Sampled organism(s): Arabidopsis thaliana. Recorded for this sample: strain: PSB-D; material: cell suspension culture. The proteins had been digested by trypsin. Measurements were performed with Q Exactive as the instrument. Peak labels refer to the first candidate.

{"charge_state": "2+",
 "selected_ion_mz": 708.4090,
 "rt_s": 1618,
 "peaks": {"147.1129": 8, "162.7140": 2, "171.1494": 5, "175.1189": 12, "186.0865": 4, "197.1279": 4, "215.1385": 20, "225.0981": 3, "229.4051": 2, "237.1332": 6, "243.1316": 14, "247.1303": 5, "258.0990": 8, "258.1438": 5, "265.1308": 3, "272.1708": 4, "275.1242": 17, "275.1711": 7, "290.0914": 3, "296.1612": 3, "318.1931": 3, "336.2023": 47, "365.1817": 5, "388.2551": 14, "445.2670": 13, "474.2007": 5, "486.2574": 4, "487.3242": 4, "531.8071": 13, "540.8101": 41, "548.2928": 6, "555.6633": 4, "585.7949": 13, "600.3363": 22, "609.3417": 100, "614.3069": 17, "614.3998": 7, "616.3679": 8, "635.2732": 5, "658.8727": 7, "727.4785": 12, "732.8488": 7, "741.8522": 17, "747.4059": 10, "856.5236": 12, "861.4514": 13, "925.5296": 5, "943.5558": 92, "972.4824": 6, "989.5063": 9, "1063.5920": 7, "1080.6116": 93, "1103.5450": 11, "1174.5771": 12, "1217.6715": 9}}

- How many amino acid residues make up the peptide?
  12 amino acid residues.

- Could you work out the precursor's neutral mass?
  1414.803 Da, calculated as (m/z − 1.00728) × 2.

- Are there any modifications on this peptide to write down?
  None to report.

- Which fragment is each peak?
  {"171.1494": "a(2)", "175.1189": "y(1)", "215.1385": "int. EI-CO", "225.0981": "int. HS", "237.1332": "int. VH", "243.1316": "int. EI", "247.1303": "int. HH-CO", "275.1242": "int. HH", "318.1931": "b(3)-H2O", "336.2023": "b(3)", "531.8071": "y(9)-H2O^2", "540.8101": "y(9)^2", "600.3363": "y(10)-H2O^2", "609.3417": "y(10)^2", "614.3998": "y(5)", "658.8727": "y(11)^2", "727.4785": "y(6)", "856.5236": "y(7)", "943.5558": "y(8)", "1063.5920": "y(9)-NH3", "1080.6116": "y(9)", "1217.6715": "y(10)"}

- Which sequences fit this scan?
  VVHHSEIVNILR - 0.99

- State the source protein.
  At5g19440 (At5g19440, Q29Q34), residues 257 to 268 (shared; other genes: 2).